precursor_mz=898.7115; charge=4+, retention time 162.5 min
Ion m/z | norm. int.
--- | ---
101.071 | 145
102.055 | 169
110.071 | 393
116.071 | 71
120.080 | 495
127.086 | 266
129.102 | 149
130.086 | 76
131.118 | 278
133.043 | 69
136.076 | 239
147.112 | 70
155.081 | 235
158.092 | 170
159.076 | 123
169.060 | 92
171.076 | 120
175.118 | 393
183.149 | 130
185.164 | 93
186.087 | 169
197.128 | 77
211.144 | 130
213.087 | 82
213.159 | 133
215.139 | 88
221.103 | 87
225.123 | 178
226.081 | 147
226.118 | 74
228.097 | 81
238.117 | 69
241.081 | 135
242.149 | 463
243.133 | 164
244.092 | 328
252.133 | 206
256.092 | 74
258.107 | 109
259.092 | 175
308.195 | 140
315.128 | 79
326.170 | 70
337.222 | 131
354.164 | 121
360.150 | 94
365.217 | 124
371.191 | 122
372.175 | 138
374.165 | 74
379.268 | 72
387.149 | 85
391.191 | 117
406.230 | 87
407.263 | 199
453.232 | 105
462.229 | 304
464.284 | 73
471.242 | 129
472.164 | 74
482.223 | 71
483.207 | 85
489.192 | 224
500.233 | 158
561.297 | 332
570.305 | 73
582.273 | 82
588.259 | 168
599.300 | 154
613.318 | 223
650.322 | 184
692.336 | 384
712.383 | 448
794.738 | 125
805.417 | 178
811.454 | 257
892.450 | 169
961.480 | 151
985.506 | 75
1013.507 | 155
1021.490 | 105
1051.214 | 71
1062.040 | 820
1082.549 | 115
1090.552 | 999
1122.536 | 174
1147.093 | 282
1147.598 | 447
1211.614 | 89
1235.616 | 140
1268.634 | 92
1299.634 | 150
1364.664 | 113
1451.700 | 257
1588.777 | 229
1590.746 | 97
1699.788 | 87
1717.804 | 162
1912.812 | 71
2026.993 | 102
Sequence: LQEELVVSSANEIGPPLVQHSEITESLMVASER, 99%
Modified residues: none
Calculated monoisotopic mass: 3590.8138 Da
Precursor mass error: +0.9 ppm
Cleavages seen: 26 of 32
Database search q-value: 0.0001
Residues whose order the peaks leave open: L1-Q2, P16-Q19, S31-E32
Matched peaks: y20^2+ (1090.552) | y19^2+ (1062.040) | b2 (242.149) | b6 (712.383) | y21^2+ isotope (1147.598) | y1 (175.118) | immonium H (110.071) | y6 (692.336) | y5 (561.297) | int. NE (244.092) | y4 (462.229) | y21^2+ (1147.093) | int. GP-28 (127.086) | b7 (811.454) | y13 (1451.700) | int. GP (155.081) | y14 (1588.777) | b5 (613.318) | int. GPP (252.133) | int. PPLV (407.263) | b2-17 (225.123) | y7 (805.417) | int. EE (259.092) | y10 (1122.536) | y1-17 (158.092) | immonium E (102.055) | int. AN (186.087) | y8 (892.450) | int. EL (243.133) | b4 (500.233) | y18^2+ (1013.507) | b12 (1299.634) | int. NE-18 (226.081) | immonium Q (101.071) | int. PPL (308.195) | y11 (1235.616) | int. EEL (372.175) | int. EE-18 (241.081) | int. LV (213.159) | int. PL-28 (183.149) | int. PL (211.144) | int. EELV (471.242) | int. IGPP (365.217) | int. SA (159.076) | b3 (371.191) | b3-17 (354.164) | y3 (391.191) | y12 (1364.664) | int. QE (258.107) | y9 (1021.490) | int. SSAN (360.150) | int. LV-28 (185.164) | y23^2+ (1268.634) | y22^2+ (1211.614) | int. IT (215.139) | y15-17 (1699.788) | int. QEE (387.149) | b4-17 (483.207) | int. ANE (315.128) | int. IT-18 (197.128) | b9 (985.506) | y3-17 (374.165) | b4-18 (482.223)

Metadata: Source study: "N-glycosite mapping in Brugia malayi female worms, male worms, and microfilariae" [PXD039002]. The sample was taken from Brugia malayi. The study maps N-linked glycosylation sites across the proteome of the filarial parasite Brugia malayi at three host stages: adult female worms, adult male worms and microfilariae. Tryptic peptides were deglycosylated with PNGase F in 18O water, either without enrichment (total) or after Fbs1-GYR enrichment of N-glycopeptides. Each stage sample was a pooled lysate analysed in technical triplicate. Sample conditions: material: whole worms; time: adult male; treatment: PNGase F deglycosylation in 18O water; extract: total tryptic peptides (no enrichment). Enzymatic digestion was performed using trypsin. Instrument for these spectra: Q Exactive.